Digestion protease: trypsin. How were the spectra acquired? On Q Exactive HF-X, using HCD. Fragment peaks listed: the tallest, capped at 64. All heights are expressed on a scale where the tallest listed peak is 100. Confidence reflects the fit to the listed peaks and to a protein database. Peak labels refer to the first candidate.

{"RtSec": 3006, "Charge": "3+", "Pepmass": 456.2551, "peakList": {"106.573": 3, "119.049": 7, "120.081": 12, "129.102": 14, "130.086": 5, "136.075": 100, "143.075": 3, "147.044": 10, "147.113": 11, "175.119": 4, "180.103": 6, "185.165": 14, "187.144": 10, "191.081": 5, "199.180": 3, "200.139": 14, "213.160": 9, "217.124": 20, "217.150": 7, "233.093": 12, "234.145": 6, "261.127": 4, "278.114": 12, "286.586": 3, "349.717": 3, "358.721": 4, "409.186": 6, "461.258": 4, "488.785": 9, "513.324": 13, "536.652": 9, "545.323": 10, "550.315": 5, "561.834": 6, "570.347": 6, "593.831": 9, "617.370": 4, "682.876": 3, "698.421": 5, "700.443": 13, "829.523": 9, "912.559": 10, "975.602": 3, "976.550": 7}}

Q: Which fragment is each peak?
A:
147.113,y1 +K
234.145,y2 +S
617.370,y5 +RLN
358.721,y6^2 +V
829.523,y7 +L
976.550,y8 +M[Oxidation]
488.785,y8^2
545.323,y9^2 +I
278.114,b2 +YN
129.102,y1-H2O
130.086,y1-NH3
698.421,y6-H2O
349.717,y6-H2O^2
912.559,y8-CH4SO
513.324,y9-CH4SO^2
593.831,y10-NH3^2
185.165,int LV-CO
213.160,int LV
261.127,int IM[Oxidation]
136.075,Y immonium

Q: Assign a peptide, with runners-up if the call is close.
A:
- YNIM[Oxidation]LVRLNSK 99%

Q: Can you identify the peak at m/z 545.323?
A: m/z 545.323, ion y9^2, the last 9 residues (IMLVRLNSK), charge 2+.

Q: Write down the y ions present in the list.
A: y1, y2, y5, y6, y7, y8 and y9.

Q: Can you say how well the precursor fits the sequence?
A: m/z (calc) = 456.2552; error = -0.3 ppm.